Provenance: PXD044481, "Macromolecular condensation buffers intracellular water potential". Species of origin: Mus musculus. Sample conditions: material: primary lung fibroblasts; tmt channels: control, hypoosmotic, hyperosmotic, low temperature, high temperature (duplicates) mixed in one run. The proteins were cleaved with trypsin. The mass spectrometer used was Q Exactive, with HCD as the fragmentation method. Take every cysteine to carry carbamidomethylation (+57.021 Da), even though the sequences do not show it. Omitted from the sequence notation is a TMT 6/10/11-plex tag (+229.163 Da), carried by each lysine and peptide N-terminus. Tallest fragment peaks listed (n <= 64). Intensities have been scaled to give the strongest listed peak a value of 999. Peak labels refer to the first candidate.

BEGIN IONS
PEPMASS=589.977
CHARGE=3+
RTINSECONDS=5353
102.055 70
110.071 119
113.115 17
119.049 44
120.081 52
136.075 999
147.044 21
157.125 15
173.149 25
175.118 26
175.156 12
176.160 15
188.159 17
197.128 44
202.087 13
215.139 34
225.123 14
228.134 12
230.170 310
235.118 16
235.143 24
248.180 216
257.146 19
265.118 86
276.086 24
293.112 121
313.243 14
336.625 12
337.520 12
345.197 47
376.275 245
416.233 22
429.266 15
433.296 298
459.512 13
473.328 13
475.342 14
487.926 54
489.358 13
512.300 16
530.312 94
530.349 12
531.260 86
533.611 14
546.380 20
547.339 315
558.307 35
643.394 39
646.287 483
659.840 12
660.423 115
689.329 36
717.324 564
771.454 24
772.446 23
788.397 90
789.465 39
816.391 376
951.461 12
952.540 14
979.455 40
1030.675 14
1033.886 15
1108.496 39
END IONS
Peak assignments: 376.275 is y1 +K, 433.296 is y2 +G, 547.339 is y3 +N, 660.423 is y4 +L, 789.465 is y5 +E, 345.197 is b1 +D, 416.233 is b2 +A, 531.260 is b3 +D, 646.287 is b4 +D, 717.324 is b5 +A, 816.391 is b6 +V, 979.455 is b7 +Y, 1108.496 is b8 +E, 530.312 is y3-NH3, 643.394 is y4-NH3, 771.454 is y5-H2O, 772.446 is y5-NH3, 689.329 is a5, 788.397 is a6, 951.461 is a7, 228.134 is LN internal, 265.118 is YE-CO internal, 293.112 is YE internal, 102.055 is immonium E, 136.075 is immonium Y, 230.170 is intact tag
Candidate sequences:
  DADDAVYELNGK [99%]
Modified residues: only the fixed ones
Molecular formula: C71[13C]8H124N16[15N]2O27
Bonds covered: 11 of 11
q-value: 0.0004
Protein: Serine/arginine-rich splicing factor 4 (Srsf4, Q8VE97)
Location: 47-58
Neutral mass: 1766.909 Da
Order taken from the database: none